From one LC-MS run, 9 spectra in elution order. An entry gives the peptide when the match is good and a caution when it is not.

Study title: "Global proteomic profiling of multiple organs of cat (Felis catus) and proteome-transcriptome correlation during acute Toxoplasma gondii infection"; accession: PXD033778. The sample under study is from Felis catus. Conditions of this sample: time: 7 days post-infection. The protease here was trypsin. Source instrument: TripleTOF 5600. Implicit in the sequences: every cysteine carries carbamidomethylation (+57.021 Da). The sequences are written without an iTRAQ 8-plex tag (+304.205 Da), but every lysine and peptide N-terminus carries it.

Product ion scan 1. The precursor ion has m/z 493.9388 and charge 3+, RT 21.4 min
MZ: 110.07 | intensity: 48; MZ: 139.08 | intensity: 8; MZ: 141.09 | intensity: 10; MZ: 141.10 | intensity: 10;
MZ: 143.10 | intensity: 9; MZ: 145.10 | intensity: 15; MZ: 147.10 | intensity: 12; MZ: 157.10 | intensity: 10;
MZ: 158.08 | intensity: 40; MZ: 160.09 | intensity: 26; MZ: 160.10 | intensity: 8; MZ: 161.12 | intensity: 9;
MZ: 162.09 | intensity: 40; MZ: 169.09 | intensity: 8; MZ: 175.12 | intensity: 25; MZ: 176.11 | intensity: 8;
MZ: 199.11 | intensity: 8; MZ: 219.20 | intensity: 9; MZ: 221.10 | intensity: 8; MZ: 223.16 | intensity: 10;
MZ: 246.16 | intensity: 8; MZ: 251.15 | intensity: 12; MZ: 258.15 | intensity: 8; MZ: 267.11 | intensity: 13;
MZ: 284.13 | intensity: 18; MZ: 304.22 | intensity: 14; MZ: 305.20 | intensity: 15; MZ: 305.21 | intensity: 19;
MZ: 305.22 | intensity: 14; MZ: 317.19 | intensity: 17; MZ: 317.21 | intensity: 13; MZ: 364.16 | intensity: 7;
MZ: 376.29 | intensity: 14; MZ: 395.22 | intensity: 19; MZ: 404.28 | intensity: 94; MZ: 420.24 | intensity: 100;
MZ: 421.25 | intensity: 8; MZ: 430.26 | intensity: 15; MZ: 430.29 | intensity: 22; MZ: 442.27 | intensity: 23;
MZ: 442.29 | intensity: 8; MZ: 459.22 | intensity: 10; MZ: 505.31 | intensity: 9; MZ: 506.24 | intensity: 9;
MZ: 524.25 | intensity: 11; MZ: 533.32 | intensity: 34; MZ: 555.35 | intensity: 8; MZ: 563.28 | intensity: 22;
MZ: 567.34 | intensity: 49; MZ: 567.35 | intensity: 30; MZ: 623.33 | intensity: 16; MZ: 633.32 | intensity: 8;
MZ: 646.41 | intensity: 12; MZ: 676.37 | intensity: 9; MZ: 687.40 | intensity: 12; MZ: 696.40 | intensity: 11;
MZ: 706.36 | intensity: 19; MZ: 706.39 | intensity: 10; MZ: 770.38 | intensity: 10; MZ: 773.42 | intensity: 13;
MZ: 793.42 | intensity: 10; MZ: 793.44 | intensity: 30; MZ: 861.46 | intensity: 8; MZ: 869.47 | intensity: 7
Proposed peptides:
1) VPADPEHLAAR | fair, 70%
2) another sequence or form | speculative, 30%
Measured neutral mass: 1478.795 Da
Ions assigned: 404.28 (b1), 567.34 (y5), 110.07 (immonium H), 175.12 (y1), 305.21 (intact tag), 317.19 (y3), 376.29 (a1), 687.40 (b4), 793.42 (y7), 246.16 (y2)

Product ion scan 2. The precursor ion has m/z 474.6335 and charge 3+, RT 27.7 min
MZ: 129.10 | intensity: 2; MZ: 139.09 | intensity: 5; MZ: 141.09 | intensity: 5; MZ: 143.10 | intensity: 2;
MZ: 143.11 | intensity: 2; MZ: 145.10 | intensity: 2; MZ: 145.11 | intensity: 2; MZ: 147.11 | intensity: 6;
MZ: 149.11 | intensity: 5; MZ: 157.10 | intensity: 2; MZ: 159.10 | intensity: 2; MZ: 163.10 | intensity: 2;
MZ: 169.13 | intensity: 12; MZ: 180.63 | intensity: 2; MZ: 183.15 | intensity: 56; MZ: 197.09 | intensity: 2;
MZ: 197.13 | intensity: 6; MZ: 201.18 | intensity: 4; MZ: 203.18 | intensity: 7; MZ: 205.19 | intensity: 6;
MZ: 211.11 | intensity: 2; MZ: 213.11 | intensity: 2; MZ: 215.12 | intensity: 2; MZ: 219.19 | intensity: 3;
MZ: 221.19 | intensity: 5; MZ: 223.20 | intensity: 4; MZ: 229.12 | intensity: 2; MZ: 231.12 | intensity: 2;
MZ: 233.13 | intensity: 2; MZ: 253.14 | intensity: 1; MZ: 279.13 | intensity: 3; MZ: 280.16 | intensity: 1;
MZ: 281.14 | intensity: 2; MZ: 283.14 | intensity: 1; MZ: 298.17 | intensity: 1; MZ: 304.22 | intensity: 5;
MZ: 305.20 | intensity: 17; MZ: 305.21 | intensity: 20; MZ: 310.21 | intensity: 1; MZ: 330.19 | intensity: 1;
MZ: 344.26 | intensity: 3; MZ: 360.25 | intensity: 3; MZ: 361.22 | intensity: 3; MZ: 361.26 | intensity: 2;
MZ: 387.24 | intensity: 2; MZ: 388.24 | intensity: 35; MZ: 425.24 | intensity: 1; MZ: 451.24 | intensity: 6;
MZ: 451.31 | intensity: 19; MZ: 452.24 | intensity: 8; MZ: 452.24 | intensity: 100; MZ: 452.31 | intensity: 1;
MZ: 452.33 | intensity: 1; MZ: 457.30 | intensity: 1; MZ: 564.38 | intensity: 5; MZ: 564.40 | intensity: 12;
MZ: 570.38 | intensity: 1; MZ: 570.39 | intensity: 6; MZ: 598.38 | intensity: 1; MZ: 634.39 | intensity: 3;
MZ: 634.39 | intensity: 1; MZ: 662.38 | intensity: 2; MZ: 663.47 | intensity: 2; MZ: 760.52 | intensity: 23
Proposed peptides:
1) M[Oxidation]PIPVIK | firm, 98%
Explained intensity: 36% | Organism: Felis catus | Measured neutral mass: 1420.879 Da | Residues the ladder does not order: P2-I3
Ions assigned: 452.24 (b1), 760.52 (y4), 451.31 (y1), 564.40 (y2), 662.38 (b3), 663.47 (y3), 634.39 (a3), 310.21 (int(IPV)), 598.38 (b3-CH4SO)

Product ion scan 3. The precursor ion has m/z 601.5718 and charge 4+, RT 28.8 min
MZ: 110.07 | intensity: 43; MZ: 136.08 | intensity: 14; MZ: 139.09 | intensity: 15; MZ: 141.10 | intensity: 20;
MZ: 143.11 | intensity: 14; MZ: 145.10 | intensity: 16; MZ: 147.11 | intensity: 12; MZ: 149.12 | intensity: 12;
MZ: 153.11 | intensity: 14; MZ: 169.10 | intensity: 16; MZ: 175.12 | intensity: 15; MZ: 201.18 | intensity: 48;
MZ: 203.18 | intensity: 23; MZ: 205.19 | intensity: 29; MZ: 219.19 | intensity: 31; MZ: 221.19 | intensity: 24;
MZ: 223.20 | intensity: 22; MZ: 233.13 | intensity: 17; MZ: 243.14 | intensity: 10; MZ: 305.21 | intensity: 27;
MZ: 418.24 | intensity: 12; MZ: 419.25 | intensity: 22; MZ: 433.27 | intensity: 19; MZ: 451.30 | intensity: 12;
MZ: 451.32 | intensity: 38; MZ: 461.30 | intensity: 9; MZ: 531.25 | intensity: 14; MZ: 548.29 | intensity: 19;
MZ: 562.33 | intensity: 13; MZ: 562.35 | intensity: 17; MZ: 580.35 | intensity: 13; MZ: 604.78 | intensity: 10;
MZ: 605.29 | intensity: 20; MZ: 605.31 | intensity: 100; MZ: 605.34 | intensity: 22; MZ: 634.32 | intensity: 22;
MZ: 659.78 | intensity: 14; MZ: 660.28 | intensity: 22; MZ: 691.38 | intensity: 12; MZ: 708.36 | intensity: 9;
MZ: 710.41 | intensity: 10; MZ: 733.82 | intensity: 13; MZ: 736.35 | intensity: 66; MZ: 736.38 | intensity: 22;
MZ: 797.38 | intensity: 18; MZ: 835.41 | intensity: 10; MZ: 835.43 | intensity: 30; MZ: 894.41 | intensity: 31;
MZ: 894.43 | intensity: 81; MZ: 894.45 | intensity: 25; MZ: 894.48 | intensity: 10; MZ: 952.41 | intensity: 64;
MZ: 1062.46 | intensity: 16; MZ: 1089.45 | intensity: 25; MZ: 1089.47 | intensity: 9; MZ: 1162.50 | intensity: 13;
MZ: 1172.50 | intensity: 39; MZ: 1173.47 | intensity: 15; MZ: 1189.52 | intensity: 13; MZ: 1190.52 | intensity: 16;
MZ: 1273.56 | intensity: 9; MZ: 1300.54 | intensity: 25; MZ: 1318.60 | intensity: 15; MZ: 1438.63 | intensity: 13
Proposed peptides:
1) QGDMVLEKPYSEATAR | firm, 99%
Explained intensity: 29% | Organism: Felis catus | Measured neutral mass: 2402.258 Da | Residues the ladder does not order: G2-D3, L6-K8, S11-E12, A13-A15
Ions assigned: 605.31 (b3), 894.43 (y8), 736.35 (b4), 835.43 (b5), 305.21 (intact tag), 634.32 (y6), 433.27 (b1), 797.38 (y7), 175.12 (y1), 136.08 (immonium Y), 418.24 (y4), 708.36 (a4)

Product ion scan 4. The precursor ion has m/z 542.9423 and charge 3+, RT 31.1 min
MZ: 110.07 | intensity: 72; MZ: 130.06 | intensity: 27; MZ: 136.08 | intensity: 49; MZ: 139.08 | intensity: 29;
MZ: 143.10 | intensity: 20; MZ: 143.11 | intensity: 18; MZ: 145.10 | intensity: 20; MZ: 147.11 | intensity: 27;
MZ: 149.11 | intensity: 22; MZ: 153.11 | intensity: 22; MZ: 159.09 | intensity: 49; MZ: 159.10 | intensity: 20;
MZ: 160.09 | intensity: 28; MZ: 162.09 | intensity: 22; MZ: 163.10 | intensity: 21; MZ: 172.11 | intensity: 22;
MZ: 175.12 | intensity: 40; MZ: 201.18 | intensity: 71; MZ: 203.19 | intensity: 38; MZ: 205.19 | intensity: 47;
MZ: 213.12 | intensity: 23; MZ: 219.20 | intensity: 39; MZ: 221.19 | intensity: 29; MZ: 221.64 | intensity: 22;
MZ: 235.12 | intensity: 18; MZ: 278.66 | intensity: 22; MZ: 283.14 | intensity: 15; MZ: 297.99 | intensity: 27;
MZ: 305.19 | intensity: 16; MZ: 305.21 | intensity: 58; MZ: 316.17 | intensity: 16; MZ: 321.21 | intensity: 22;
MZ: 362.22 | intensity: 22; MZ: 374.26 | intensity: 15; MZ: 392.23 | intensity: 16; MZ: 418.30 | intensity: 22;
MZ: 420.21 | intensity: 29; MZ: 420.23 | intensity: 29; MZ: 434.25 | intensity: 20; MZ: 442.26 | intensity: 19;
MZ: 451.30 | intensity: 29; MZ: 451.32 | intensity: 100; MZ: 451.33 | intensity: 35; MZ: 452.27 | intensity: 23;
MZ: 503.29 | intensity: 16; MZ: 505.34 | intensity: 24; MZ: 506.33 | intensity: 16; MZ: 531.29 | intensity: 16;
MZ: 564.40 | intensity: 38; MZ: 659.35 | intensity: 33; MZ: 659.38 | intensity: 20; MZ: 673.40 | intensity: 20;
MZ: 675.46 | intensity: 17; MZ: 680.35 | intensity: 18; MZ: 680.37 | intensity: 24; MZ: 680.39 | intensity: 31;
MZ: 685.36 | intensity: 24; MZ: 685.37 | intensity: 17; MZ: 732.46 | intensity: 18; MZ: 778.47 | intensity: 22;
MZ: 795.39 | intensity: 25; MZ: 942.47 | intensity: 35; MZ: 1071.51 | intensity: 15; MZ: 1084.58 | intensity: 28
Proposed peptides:
1) HNEFDFISGTR | firm, 99%
Explained intensity: 19% | Organism: Felis catus | Measured neutral mass: 1625.805 Da | Residues the ladder does not order: F6-T10
Ions assigned: 110.07 (immonium H), 305.21 (intact tag), 175.12 (y1), 942.47 (y8), 795.39 (y7), 680.37 (y6), 685.36 (b3), 221.64 (b1++), 278.66 (b2++), 1071.51 (y9)

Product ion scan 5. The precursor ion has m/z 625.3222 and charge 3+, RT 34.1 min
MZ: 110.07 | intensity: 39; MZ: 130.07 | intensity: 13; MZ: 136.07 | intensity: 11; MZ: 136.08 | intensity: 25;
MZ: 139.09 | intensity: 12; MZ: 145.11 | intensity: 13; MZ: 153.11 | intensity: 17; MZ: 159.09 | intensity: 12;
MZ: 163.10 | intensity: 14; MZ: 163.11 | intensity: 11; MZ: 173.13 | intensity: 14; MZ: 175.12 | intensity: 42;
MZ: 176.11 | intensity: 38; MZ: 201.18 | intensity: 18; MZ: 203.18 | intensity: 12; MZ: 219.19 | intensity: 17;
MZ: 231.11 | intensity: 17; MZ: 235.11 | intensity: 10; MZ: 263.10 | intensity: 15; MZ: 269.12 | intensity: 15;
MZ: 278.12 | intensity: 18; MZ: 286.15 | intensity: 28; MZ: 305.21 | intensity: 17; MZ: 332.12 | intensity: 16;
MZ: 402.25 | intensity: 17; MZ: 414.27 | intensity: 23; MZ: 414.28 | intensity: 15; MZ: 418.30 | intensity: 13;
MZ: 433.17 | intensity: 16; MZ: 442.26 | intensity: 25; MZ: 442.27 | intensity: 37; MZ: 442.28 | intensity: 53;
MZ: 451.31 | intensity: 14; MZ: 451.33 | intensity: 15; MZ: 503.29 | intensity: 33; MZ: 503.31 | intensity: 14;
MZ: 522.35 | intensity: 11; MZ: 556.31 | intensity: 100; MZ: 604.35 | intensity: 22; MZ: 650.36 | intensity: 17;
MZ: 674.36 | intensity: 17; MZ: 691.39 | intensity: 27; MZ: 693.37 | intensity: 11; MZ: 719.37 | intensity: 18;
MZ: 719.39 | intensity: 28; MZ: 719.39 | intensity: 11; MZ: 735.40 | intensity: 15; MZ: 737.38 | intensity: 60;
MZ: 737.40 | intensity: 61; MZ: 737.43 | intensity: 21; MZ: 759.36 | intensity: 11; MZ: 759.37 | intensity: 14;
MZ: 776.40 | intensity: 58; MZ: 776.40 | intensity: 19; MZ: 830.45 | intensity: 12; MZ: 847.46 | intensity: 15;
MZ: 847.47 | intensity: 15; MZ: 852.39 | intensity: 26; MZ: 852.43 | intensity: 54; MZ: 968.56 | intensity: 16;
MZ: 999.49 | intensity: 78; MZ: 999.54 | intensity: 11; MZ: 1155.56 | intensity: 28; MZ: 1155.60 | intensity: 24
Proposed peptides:
1) HNYGVFDSFTVQR | firm, 99%
Explained intensity: 50% | Measured neutral mass: 1872.945 Da | Residues the ladder does not order: V11-Q12
Ions assigned: 556.31 (b2), 999.49 (y8), 737.40 (y6), 776.40 (b4), 852.43 (y7), 175.12 (y1), 110.07 (immonium H), 442.27 (b1), 503.29 (y4), 286.15 (y2-NH3), 719.39 (b3), 691.39 (a3), 136.08 (immonium Y), 1155.60 (y10), 278.12 (int(NY)), 650.36 (y5), 402.25 (y3), 305.21 (intact tag), 263.10 (int(FD)), 414.28 (a1), 759.37 (b4-NH3), 235.11 (int(SF))

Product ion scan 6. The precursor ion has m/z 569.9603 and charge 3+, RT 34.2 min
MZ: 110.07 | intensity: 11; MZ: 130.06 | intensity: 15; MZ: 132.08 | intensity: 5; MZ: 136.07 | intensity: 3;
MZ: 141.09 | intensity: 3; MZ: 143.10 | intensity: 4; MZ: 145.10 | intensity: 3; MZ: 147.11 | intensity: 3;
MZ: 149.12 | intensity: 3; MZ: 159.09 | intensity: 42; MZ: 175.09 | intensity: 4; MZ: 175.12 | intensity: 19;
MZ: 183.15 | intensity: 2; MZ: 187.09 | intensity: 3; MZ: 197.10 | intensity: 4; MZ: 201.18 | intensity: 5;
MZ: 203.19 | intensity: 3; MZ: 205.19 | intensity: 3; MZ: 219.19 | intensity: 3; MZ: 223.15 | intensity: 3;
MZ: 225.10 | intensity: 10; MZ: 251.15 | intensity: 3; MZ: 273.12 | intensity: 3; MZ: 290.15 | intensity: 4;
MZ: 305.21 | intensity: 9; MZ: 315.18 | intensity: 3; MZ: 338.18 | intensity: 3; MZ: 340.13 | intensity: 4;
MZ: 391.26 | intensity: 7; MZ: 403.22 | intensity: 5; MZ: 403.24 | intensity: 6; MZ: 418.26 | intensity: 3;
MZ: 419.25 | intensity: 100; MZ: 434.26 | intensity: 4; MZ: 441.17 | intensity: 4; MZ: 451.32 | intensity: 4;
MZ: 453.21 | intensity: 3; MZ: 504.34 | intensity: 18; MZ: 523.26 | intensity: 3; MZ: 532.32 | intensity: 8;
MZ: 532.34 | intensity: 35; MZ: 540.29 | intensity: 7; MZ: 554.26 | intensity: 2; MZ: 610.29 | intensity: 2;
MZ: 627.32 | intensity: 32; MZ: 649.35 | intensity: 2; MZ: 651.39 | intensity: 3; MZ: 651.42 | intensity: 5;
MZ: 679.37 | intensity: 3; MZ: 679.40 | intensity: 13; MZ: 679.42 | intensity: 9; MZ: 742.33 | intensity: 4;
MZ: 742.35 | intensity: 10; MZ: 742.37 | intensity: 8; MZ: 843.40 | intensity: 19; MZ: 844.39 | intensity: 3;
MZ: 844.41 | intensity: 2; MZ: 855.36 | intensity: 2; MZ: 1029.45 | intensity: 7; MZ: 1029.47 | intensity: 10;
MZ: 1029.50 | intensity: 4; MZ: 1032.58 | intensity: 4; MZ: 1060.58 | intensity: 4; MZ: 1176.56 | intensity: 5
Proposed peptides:
1) NIFWTDSHLDR | firm, 99%
Explained intensity: 73% | Organism: Felis catus | Measured neutral mass: 1706.859 Da | Residues the ladder does not order: none
Ions assigned: 419.25 (b1), 159.09 (immonium W), 532.34 (b2), 627.32 (y5), 175.12 (y1), 843.40 (y7), 504.34 (a2), 679.40 (b3), 110.07 (immonium H), 742.35 (y6), 225.10 (int(SH)), 1029.47 (y8), 305.21 (intact tag), 540.29 (y4), 391.26 (a1), 403.24 (y3), 1176.56 (y9), 651.42 (a3), 441.17 (int(TDSH)), 197.10 (int(SH-CO)), 290.15 (y2), 340.13 (int(DSH)), 338.18 (int(SHL)), 251.15 (int(HL)), 453.21 (int(DSHL)), 523.26 (y4-NH3), 223.15 (int(HL-CO)), 273.12 (y2-NH3), 610.29 (y5-NH3)

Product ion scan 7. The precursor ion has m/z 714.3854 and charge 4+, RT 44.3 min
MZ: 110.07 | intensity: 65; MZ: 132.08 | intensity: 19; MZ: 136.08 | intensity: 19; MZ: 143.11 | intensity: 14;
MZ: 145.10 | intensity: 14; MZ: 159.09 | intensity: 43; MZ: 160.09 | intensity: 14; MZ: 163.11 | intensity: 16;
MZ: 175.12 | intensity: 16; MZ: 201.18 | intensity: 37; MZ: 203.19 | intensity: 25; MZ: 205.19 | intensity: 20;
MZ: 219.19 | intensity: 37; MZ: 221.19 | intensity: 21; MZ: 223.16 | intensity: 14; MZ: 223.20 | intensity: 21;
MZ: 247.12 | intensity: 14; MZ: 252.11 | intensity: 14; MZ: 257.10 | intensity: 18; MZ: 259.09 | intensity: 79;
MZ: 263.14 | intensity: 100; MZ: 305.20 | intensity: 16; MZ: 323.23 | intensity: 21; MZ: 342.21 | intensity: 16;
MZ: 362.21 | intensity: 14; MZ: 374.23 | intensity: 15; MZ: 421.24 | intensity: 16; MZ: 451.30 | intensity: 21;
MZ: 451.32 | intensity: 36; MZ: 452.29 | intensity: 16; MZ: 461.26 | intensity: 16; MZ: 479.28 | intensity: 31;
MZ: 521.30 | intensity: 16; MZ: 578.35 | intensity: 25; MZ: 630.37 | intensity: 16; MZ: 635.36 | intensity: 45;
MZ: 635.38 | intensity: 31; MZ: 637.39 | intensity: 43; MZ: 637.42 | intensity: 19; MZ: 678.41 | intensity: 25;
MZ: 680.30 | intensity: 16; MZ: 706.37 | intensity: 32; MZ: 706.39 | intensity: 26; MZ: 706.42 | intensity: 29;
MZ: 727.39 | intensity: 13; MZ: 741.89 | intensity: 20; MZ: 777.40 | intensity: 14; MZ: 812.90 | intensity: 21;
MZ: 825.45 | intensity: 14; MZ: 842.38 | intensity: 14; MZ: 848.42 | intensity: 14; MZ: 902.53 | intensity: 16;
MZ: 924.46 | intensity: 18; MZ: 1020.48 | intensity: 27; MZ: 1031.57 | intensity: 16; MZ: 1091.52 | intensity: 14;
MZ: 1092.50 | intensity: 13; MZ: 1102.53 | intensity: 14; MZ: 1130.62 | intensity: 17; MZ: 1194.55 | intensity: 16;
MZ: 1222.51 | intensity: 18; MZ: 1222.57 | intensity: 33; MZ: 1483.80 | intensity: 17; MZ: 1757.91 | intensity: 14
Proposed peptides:
1) SSVGAPVEVTHNFQVDFVWK | firm, 99%
Explained intensity: 29% | Organism: Felis catus | Measured neutral mass: 2853.512 Da | Residues the ladder does not order: S1-S2, P6-V7, T10-N12, F13-Q14, V15-V18
Ions assigned: 110.07 (immonium H), 635.36 (b4), 637.39 (y2), 159.09 (immonium W), 451.32 (y1), 479.28 (b2), 706.39 (b5), 678.41 (a5), 578.35 (b3), 741.89 (b12++), 1130.62 (b9), 1031.57 (b8), 461.26 (b2-H2O), 902.53 (b7), 1757.91 (b14)

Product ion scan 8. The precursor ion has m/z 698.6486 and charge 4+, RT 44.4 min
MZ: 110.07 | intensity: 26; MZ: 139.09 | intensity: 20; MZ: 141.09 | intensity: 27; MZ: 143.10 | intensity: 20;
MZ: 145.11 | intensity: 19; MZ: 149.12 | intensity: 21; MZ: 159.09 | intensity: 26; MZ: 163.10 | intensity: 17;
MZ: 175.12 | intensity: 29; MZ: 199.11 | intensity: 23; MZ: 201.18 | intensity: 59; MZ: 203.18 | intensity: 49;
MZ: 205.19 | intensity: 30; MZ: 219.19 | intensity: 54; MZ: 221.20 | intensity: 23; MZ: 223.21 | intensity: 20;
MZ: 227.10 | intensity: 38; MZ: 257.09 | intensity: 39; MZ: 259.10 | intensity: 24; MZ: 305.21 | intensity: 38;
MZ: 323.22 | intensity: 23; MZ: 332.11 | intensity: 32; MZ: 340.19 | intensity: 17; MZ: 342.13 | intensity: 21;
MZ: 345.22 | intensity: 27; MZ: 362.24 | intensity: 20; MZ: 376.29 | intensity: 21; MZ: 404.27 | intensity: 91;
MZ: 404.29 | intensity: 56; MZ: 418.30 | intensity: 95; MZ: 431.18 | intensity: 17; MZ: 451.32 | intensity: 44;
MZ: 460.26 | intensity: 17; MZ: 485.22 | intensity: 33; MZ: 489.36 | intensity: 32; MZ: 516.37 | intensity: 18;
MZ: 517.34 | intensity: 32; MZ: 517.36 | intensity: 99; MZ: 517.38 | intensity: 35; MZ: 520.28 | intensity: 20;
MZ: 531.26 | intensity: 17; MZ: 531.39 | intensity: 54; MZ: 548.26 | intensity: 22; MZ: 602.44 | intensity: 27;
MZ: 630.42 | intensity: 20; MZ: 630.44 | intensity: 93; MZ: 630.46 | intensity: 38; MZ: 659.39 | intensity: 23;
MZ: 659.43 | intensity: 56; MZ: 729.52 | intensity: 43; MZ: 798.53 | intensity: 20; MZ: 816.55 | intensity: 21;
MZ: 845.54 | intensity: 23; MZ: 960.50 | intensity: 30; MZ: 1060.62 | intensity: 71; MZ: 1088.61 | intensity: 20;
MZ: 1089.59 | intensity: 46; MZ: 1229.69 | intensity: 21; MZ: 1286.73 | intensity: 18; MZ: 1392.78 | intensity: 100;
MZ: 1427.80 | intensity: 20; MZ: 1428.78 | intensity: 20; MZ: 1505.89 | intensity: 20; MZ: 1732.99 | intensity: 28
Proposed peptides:
1) VLIVSEDPELPYMRPPLSK | firm, 99%
Explained intensity: 35% | Measured neutral mass: 2790.565 Da | Residues the ladder does not order: E6-D7, P8-E9, P11-R14, P15-S18
Ions assigned: 1392.78 (y9), 517.36 (b2), 630.44 (b3), 1060.62 (b7), 404.29 (b1), 451.32 (y1), 729.52 (b4), 305.21 (intact tag), 332.11 (int(SED)), 489.36 (a2), 602.44 (a3), 845.54 (y5), 816.55 (b5), 342.13 (int(EDP)), 1505.89 (y10), 798.53 (b5-H2O), 1286.73 (b9), 340.19 (int(PEL))

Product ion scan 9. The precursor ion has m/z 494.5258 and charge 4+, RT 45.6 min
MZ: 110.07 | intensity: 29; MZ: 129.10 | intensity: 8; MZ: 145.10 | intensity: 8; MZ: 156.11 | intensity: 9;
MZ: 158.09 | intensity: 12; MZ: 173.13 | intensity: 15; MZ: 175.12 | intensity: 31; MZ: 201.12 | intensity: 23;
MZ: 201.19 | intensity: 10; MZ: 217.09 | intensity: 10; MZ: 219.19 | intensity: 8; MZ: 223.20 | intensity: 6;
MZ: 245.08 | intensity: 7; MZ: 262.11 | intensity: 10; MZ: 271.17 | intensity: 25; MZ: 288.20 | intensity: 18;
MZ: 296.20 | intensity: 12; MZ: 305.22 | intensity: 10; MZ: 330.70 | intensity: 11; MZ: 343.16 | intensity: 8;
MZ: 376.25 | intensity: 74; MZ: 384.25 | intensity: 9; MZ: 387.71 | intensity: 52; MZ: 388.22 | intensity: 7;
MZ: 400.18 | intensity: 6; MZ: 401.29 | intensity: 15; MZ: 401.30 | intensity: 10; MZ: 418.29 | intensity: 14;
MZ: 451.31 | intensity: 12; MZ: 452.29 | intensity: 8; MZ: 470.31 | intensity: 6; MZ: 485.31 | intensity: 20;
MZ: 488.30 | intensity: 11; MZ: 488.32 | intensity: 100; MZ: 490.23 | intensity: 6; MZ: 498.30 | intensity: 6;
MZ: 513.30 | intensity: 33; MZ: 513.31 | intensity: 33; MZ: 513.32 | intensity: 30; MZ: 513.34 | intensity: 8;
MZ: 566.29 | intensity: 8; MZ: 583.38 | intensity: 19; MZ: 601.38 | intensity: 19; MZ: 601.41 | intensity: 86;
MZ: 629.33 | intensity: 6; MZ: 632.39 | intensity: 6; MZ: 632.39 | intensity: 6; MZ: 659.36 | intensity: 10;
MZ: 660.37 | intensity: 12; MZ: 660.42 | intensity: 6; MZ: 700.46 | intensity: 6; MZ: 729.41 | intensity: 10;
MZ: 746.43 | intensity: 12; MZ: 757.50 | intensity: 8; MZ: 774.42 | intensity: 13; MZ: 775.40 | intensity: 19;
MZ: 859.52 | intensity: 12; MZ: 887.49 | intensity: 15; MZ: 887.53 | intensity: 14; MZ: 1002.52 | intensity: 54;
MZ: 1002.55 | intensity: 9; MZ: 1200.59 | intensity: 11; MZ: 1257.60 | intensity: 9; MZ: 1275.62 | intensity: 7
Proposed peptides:
1) AHFNLDESGVLSLIR | firm, 99%
Explained intensity: 69% | Organism: Felis catus | Measured neutral mass: 1974.074 Da | Residues the ladder does not order: none
Ions assigned: 488.32 (y4), 601.41 (y5), 376.25 (b1), 1002.52 (b6), 387.71 (b4++), 513.31 (b2), 175.12 (y1), 110.07 (immonium H), 271.17 (y2-NH3), 201.12 (int(LS)), 485.31 (a2), 583.38 (y5-H2O), 288.20 (y2), 401.29 (y3), 887.49 (b5), 173.13 (int(LS-CO)), 774.42 (b4), 158.09 (y1-NH3), 660.37 (b3), 746.43 (a4), 1200.59 (b8-H2O), 330.70 (b3++), 305.22 (intact tag), 1257.60 (b9-H2O), 384.25 (y3-NH3), 566.29 (b7++), 343.16 (int(NLD)), 757.50 (y7), 1275.62 (b9), 490.23 (int(FNLD)), 632.39 (a3), 470.31 (y4-H2O), 700.46 (y6)